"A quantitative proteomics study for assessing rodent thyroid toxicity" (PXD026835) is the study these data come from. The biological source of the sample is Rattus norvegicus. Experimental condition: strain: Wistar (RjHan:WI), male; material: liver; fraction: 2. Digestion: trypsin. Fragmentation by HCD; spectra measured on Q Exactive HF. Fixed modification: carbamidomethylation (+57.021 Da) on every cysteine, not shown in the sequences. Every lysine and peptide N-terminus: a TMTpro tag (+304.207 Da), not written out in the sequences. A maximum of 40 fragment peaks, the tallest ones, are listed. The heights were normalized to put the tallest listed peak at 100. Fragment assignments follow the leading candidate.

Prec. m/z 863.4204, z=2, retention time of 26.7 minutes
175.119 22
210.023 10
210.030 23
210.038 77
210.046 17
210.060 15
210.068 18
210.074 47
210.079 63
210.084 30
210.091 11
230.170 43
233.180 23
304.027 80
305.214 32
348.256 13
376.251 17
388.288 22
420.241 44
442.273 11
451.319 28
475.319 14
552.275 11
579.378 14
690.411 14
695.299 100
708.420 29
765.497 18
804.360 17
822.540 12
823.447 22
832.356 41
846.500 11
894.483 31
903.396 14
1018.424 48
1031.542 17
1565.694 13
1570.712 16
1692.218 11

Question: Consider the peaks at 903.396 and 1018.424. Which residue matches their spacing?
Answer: Observed difference: 115.028. Matching residue: aspartate (D). Residue mass: 115.027.

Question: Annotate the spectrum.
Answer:
451.319 y1
579.378 y2
708.420 y3
823.447 y4
894.483 y5
1031.542 y6
420.241 b1
695.299 b3
832.356 b4
903.396 b5
1018.424 b6
690.411 y3-18
552.275 a2
804.360 a4
305.214 whole tag

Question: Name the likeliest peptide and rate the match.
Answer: DCDHADEQK, secure

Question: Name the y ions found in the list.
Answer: y1, y2, y3, y4, y5 and y6.

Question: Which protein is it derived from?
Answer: CCHC-type zinc finger nucleic acid binding protein (Cnbp, P62634), residues 110 to 118; the same sequence is also encoded elsewhere (other genes: 1).

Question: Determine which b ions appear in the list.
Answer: b1, b3, b4, b5 and b6.

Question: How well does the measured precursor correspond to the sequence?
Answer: Referenced to the computed m/z of 863.4215, the error is -1.3 ppm.